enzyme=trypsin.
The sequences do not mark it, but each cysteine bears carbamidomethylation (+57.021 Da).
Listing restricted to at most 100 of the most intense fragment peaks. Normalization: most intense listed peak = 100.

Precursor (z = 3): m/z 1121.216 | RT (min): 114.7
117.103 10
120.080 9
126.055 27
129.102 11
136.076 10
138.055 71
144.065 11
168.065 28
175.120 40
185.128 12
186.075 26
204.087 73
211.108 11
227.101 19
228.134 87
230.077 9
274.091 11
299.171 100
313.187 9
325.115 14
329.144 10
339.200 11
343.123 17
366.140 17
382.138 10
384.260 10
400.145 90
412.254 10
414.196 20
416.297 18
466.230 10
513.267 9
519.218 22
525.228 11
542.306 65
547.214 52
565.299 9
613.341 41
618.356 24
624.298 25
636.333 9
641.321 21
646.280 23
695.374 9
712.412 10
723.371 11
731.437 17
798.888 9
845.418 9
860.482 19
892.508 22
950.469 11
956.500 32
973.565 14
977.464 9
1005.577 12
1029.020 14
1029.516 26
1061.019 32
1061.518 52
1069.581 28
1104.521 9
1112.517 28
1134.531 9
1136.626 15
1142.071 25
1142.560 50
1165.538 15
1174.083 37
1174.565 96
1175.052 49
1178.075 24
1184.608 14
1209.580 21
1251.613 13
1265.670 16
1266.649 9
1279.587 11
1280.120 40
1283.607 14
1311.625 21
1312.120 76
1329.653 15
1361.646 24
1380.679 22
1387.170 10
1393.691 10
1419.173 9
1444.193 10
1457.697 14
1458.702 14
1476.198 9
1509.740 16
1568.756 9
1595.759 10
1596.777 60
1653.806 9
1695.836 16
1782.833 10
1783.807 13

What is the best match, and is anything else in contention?
VQALNDVGFAPEPAAVMGHSGEDLPM(+15.99)VAPGNVR (prob. 99%)

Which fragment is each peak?
175.120	y1
542.306	y5
613.341	y6
712.412	y7
956.500	y9
1069.581	y10
1184.608	y11
1457.697	y14
1782.833	y17
1061.019	y21²⁺
1209.580	y24²⁺
1311.625	y26²⁺
228.134	b2
299.171	b3
412.254	b4
641.321	b6
695.374	y7-NH3
1005.577	y10-CH4SO
1029.020	y21-CH4SO²⁺
1165.538	y23-NH3²⁺
211.108	b2-NH3
624.298	b6-NH3
723.371	b7-NH3
384.260	a4
313.187	int(QAL)
329.144	int(NDV)
339.200	int(PAAV)
414.196	int(ALND)
466.230	int(PEPAA)
565.299	int(PEPAAV)
120.080	imm. F
1029.516	y21-CH4SO²⁺ M+1
1061.518	y21²⁺ M+1
1458.702	y14 M+1

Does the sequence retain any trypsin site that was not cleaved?
No site was missed.

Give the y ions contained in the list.
y1, y5, y6, y7, y9, y10, y11, y14, y17, y21, y24 and y26.

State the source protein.
Neuronal cell adhesion molecule (Nrcam, Q810U4), residues 815 to 847.